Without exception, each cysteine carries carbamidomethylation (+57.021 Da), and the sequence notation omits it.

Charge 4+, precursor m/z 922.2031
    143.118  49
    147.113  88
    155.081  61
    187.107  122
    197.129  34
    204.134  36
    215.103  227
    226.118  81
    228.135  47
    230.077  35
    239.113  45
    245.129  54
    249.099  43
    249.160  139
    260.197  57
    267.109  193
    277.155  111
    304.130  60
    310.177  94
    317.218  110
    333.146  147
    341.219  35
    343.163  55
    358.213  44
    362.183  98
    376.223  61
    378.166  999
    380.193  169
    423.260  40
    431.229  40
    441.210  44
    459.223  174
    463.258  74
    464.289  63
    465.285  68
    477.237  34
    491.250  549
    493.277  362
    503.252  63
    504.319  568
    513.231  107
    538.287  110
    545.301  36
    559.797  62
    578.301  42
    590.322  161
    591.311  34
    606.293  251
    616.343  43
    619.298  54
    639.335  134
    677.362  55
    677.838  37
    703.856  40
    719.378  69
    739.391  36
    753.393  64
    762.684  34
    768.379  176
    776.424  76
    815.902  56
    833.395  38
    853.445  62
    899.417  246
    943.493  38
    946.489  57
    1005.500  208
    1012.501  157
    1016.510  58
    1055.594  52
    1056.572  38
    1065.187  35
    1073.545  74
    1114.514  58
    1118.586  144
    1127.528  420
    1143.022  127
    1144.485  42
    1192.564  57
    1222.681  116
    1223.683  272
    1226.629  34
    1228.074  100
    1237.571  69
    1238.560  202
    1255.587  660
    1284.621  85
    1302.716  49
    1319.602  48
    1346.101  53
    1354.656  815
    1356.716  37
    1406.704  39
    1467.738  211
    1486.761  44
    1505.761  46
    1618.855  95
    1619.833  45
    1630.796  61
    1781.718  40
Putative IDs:
* HELLPSVNDIIAVGPEHFYATNDHYFSDPFLK: 99%
Molecular formula: C172H245N41O50; Precursor error: -1.5 ppm; Intensity explained: 29%; Backbone bonds with an ion: 19 of 31; Protein's organism: Bos taurus; Order taken from the database: H1-E2, N8-D9, P15-H24, F26-S27
Fragment assignments:
y1	147.113
y2	260.197
y3^2	204.134
y4	504.319
y5^2	310.177
y7	853.445
y8	1016.510
y18^2	1114.514
y19^2	1143.022
y20^2	1192.564
y21^2	1228.074
y22^2	1284.621
y28^3	1065.187
b2	267.109
b3	380.193
b4	493.277
b5	590.322
b6	677.362
b7	776.424
b9	1005.500
b9^2	503.252
b10	1118.586
b10^2	559.797
b11^2	616.343
b12	1302.716
b2-18	249.099
b3-18	362.183
a2	239.113
a4	465.285
int(AVG)	228.135
int(IAVG)	341.219
int(NDI)	343.163
int(PFL)	358.213
int(PSVND)	513.231
Likely co-fragmented peptide: DVYIVQDLMETDLYK (2+), giving b2 215.103, b3 378.166, y3 423.260, b4 491.250, y4 538.287, y5 639.335, y6 768.379, y7 899.417, b8 946.489, y8 1012.501, y9 1127.528, y10 1255.587, y11 1354.656, y12 1467.738, y13 1630.796

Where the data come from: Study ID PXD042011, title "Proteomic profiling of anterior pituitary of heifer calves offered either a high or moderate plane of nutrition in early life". The sample comes from Bos taurus. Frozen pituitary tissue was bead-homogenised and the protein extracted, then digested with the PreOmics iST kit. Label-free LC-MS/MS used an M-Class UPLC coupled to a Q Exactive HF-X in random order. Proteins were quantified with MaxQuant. Sample conditions: material: anterior pituitary; time: 21 weeks of age. The protease here was trypsin. Fragmentation mode: HCD.